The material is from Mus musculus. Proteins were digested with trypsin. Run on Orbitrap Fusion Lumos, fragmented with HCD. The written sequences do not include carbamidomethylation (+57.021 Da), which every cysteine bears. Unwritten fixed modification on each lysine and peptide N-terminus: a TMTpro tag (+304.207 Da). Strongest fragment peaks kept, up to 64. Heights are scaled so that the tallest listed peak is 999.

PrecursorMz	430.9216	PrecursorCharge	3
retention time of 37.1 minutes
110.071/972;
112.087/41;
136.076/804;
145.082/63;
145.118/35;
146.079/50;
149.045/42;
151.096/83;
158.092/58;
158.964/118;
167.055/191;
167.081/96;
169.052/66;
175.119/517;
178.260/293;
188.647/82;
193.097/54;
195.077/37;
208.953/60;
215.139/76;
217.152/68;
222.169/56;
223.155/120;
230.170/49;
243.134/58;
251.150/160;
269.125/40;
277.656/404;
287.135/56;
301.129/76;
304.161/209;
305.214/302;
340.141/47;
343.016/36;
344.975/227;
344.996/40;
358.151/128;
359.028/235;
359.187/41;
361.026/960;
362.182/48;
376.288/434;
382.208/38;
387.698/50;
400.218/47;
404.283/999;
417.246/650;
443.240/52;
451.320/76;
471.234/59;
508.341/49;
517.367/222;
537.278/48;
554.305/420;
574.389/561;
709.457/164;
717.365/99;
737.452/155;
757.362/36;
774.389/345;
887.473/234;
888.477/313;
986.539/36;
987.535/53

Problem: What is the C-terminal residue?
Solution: Residue: arginine (R).

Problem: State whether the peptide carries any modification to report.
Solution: No, nothing to report.

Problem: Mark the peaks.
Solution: {"immonium H": 110.071, "immonium R-17": 112.087, "immonium Y": 136.076, "y1-17": 158.092, "y1": 175.119, "LE-28 internal": 215.139, "HL-28 internal": 223.155, "LE internal": 243.134, "HL internal": 251.150, "y4^2": 277.656, "y2-17": 287.135, "YH internal": 301.129, "y2": 304.161, "cleaved tag": 305.214, "GYH internal": 358.151, "y5^2": 359.187, "a1": 376.288, "y6^2": 387.698, "y3-17": 400.218, "b1": 404.283, "y3": 417.246, "IGYH internal": 471.234, "b2": 517.367, "y4-17": 537.278, "y4": 554.305, "b3": 574.389, "a4": 709.457, "y5": 717.365, "b4": 737.452, "y6-17": 757.362, "y6": 774.389, "y7": 887.473}

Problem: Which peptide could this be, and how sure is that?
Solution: VIGYHLER (prob. 0.99)

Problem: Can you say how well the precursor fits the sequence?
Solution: The m/z should be 430.9212 in theory, so the error is +1.0 ppm.

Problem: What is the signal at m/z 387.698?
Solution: At m/z 387.698: y6^2, corresponding to the last 6 residues (GYHLER), charge 2+.